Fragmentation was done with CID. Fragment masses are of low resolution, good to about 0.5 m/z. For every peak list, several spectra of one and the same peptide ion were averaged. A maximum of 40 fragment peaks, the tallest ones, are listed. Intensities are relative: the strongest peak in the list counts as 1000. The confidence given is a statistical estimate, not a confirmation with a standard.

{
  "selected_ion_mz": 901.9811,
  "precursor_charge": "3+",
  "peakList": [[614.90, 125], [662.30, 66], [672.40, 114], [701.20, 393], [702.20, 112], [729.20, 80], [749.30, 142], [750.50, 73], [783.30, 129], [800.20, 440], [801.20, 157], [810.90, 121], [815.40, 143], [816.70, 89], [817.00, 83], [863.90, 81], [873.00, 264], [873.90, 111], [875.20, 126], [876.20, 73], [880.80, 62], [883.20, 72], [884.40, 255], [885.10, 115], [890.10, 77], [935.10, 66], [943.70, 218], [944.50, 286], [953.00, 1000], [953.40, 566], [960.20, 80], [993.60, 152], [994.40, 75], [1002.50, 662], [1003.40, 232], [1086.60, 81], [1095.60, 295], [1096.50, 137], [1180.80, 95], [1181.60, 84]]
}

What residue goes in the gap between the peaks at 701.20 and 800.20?
The residue matching the gap of 99.00 is valine (V), residue mass 99.07.

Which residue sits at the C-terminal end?
That is arginine (R).

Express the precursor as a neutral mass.
Applying (m/z − 1.00728) × 3 yields 2702.921 Da.

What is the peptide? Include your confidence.
C[Pyro-carbamidomethyl]ISGNWVC[Carbamidomethyl]DGDNDC[Carbamidomethyl]GDM[Oxidation]SDEDQR (confidence 99%)

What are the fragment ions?
ion	m/z
y5	662.30
y6	749.30
y10^2+	614.90
y12^2+	729.20
y14^2+	815.40
y15^2+	873.00
y16^2+	953.00
y17^2+	1002.50
y18^2+	1095.60
y20^2+	1180.80
b6	701.20
b7	800.20
b8	960.20
y15-H2O^2+	863.90
b7-NH3	783.30
y11^2+ or b12-H2O^2+	672.40
b6 iso1	702.20
b7 iso1	801.20

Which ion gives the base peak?
mz=953.00; ion=y16^2+; description=the last 16 residues (CDGDNDCGDMSDEDQR), charge 2+

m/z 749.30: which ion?
What appears at m/z 749.30 is y6, namely the last 6 residues (SDEDQR), charge 1+.

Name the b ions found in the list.
b6, b7 and b8.